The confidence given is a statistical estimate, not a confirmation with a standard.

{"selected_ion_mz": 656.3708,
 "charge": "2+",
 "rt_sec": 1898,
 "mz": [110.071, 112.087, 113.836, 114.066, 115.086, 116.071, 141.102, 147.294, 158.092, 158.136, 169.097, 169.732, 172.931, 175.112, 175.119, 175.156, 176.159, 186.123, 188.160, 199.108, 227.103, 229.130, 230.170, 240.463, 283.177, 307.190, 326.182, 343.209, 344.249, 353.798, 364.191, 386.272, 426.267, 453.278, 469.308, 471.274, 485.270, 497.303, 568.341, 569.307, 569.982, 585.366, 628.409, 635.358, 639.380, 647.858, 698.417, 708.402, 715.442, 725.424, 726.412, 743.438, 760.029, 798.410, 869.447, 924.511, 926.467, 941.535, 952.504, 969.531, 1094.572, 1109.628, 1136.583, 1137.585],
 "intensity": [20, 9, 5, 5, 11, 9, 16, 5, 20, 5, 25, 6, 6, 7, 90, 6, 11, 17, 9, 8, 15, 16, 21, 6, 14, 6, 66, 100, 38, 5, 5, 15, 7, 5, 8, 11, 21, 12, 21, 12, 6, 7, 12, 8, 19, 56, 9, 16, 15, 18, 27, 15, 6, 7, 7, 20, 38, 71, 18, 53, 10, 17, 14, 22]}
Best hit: [TMT6plex]-RGAAASPEPAR (99%)
Modifications: a TMT 6/10/11-plex tag on the N-terminus; Elemental formula: C52[13C]4H95N18[15N]O17; Calculated monoisotopic mass: 1310.7258 Da; Mass error: +1.0 ppm; Share of listed intensity explained: 70%; Bond coverage: 7 of 10; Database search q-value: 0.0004; Residues whose order the peaks leave open: A5-S6, P7-E8, P9-A10
Fragment matches:
y1	175.119
y3	343.209
y5	569.307
y7++	364.191
y8	798.410
y9	869.447
y10	926.467
b1	386.272
b4	585.366
b6	743.438
b8	969.531
b8++	485.270
y1-NH3	158.092
y2-NH3	229.130
y3-NH3	326.182
b2-NH3	426.267
b3-NH3	497.303
b4-NH3	568.341
b5-NH3	639.380
b6-H2O	725.424
b6-NH3	726.412
b8-NH3	952.504
a6	715.442
a8	941.535
parent-NH3++	647.858
int(PA-CO)	141.102
int(PA)	169.097
int(PE-CO)	199.108
int(PE)	227.103
immonium R-NH3	112.087
tag ion	230.170

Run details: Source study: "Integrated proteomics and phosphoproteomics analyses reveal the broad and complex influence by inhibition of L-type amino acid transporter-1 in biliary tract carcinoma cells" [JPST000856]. Organism: Homo sapiens. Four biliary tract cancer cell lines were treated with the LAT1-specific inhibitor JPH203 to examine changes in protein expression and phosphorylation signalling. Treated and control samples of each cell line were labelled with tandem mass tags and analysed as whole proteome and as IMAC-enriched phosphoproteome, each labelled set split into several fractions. The proteins underwent trypsin digestion. Which instrument? Q Exactive.